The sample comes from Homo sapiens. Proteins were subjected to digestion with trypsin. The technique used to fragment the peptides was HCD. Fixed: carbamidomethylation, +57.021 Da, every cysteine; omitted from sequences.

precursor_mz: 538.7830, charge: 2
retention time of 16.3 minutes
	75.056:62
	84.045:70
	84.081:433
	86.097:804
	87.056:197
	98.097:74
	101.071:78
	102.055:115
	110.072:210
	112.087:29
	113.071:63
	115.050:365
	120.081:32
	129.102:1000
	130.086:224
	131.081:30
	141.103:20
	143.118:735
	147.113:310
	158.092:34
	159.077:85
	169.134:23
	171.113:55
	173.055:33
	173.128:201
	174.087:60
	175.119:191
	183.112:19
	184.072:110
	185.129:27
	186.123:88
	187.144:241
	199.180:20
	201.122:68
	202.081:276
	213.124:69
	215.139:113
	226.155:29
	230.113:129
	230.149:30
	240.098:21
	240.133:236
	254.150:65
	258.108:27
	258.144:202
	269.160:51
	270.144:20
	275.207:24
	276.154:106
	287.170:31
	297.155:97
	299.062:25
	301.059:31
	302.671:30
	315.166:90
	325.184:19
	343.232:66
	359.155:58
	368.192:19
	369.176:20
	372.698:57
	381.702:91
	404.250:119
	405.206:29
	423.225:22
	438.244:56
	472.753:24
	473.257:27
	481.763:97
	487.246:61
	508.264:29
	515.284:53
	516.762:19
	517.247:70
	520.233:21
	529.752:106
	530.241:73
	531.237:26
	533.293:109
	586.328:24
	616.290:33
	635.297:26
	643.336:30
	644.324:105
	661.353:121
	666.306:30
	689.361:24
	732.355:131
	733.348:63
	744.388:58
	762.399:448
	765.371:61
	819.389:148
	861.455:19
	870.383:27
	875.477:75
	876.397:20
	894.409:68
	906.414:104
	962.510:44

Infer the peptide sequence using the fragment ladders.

A neutral mass of 1075.551 Da follows from the precursor at m/z 538.7830 with charge 2+.

From a start of water plus a proton (19.018), the y ions read from the C-terminal end:
y1 147.113: +128.095 = K
y2 276.154: +129.041 = E
y3 404.250: +128.096 = K
y4 533.293: +129.043 = E
y5 661.353: +128.060 = Q
y6 762.399: +101.046 = T
y7 875.477: +113.078 = L/I
y8 962.510: +87.033 = S
Going from the last y ion to the whole peptide (MH+): 114.05 = a gap consistent with N, or G + G

b-ion series, N-terminus onward, starting at 1.007 (a proton):
b 115.050: +114.043 = a gap consistent with N, or G + G
b 202.081: +87.031 = S
b 315.166: +113.085 = L/I

So far the sequence reads [gap 114.043]SLTQEKEK, with masses in place of the unread parts. L is written for L/I.

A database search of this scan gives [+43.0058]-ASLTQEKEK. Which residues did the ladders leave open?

[+43.0058]-A accounts for the 114.043 gap (calc. 114.043).
Whole peptide: calculated 1075.551 Da, measured 1075.551.

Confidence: 99%
Labelled peaks:
ion	m/z
y1	147.113
y2	276.154
y3	404.250
y4	533.293
y5	661.353
y6	762.399
y6++	381.702
y7	875.477
y7++	438.244
y8	962.510
y8++	481.763
b1	115.050
b2	202.081
b3	315.166
y1-H2O	129.102
y1-NH3	130.086
y2-H2O	258.144
y4-H2O	515.284
y5-H2O	643.336
y5-NH3	644.324
y6-H2O	744.388
y6-H2O++	372.698
y8-H2O++	472.753
b2-H2O	184.072
b3-H2O	297.155
a1	87.056
a2	174.087
a3	287.170
internal SL-CO	173.128
internal SL-H2O	183.112
internal LT-CO	187.144
internal SL	201.122
internal LT	215.139
internal TQ	230.113
internal QE-H2O	240.098
internal QE	258.108
internal TQE	359.155
E-H2O immonium	84.045
K-NH3 immonium	84.081
L/I immonium	86.097
Q immonium	101.071
E immonium	102.055
y8-H2O++ iso1	473.257